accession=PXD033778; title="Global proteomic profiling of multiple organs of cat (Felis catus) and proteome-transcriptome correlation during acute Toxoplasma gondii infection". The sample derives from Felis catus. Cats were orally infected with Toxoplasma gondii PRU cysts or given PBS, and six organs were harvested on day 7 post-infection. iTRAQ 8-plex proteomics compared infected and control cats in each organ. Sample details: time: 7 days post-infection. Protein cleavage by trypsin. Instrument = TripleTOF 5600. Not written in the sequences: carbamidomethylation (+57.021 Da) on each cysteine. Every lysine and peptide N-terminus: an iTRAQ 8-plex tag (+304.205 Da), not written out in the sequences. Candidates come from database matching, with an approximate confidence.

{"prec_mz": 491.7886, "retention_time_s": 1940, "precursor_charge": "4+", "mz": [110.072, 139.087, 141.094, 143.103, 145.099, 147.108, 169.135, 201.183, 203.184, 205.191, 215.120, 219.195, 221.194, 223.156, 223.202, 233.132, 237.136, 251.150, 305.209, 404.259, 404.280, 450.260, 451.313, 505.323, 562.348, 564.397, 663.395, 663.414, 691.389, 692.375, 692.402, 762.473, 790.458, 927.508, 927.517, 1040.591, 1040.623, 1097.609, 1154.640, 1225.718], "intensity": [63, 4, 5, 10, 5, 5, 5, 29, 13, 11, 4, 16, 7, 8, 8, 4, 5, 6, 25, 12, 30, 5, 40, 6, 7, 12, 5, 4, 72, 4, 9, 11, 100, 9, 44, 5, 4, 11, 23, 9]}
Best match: VTGEVHIGGVM[Oxidation]LK
How sure: very strong
Modified residues: oxidation on M11 | Elemental formula: C73[13C]14H150N22[15N]2O24S | Calculated mass: 1963.1386 Da | Mass error: -6.8 ppm | Explained intensity: 70% | Source protein: PH domain-containing protein (FERMT2, A0ABI7WSG6) | Residues: 35-47 | Taxon: Felis catus | Precursor neutral mass: 1963.125 Da | Residues the ladder does not order: V10-M11
Marked peaks:
* 790.458 = b5
* 691.389 = b4
* 110.072 = immonium H
* 927.517 = b6
* 451.313 = y1
* 404.280 = b1
* 305.209 = whole tag
* 1154.640 = b9
* 564.397 = y2
* 1097.609 = b8
* 223.156 = internal-HI-CO
* 562.348 = b3
* 251.150 = internal-HI
* 505.323 = b2
* 1040.591 = b7
* 663.395 = a4